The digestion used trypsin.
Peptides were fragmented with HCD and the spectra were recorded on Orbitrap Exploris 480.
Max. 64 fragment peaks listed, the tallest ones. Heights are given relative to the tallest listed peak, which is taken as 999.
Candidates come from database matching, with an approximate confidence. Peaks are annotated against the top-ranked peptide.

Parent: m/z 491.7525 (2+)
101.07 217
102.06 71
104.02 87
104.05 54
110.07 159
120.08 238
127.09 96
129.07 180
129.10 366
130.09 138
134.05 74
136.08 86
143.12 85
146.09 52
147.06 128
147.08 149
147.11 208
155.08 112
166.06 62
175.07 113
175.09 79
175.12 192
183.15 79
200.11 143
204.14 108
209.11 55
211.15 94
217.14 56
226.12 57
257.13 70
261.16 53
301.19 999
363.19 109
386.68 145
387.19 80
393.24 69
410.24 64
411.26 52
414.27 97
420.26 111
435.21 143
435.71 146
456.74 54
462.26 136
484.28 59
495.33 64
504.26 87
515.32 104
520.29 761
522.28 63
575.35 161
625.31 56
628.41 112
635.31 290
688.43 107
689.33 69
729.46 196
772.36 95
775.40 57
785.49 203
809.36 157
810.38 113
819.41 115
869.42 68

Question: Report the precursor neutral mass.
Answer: 981.490 Da [(m/z − 1.00728) × 2].

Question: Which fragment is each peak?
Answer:
147.11 → y1+
261.16 → y2+
504.26 → y4+
772.36 → y6+
386.68 → y6++
869.42 → y7+
435.21 → y7++
211.15 → b2+
129.10 → y1-H2O+
130.09 → y1-NH3+
183.15 → a2+
104.05 → imm(M)
110.07 → imm(H)
435.71 → y7++ isotope

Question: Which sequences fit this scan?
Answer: IPHMGWNK
ID confidence: fairly high
Alternative assignments: none

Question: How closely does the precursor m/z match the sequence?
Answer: By calculation the m/z is 491.7500, which means an error of +5.1 ppm.

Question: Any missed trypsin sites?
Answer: No missed sites.

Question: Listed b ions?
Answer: b2.